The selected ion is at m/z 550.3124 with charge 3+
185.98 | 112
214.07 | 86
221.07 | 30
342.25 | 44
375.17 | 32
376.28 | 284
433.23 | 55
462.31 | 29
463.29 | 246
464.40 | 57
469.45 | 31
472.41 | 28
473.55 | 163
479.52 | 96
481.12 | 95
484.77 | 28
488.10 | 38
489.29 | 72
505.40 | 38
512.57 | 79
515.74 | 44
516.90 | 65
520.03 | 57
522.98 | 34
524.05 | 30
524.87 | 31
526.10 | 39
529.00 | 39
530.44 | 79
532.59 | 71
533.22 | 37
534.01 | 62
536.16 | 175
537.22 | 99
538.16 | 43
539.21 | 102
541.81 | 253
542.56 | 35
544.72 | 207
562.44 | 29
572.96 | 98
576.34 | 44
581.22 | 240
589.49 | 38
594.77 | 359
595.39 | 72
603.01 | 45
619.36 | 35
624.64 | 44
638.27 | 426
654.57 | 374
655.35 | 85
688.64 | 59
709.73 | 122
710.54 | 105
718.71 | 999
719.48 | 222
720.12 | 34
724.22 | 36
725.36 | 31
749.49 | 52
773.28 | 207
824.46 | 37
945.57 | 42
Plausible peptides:
  NVQFTVDK[+229.1629]DVVR	secure, 99%
Modifications: a TMT 6/10/11-plex tag on K8; Calculated mass: 1647.9147 Da; Cleavages seen: 5 of 11; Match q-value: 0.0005; Species: Homo sapiens; Observed mass: 1647.915 Da; Residues the ladder does not order: N1-V2, D7-R12
Identified fragments: [(185.98, "a2"), (214.07, "b2"), (342.25, "b3"), (479.52, "y10³⁺"), (481.12, "y6²⁺"), (489.29, "b4"), (530.44, "y7²⁺"), (544.72, "p-H2O³⁺"), (581.22, "y8²⁺ or b8²⁺"), (654.57, "y9²⁺"), (718.71, "y10²⁺")]

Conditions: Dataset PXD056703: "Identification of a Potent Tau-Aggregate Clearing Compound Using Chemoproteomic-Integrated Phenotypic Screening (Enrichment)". The analysed material came from Homo sapiens. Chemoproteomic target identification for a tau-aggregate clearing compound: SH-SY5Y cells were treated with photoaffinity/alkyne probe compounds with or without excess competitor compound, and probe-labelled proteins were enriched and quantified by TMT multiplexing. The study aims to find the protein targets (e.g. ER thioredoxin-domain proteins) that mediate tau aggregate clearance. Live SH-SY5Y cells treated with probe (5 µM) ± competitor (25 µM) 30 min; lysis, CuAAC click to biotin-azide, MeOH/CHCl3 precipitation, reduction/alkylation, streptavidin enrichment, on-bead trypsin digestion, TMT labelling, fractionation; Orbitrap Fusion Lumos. The sample: strain: SH-SY5Y; material: cell lysate; extract: streptavidin enrichment of probe-labelled proteins. Peptides were generated by digestion with trypsin. Note that the data were acquired on Orbitrap Fusion Lumos with CID fragmentation. Fragment m/z values are accurate only to about 0.5.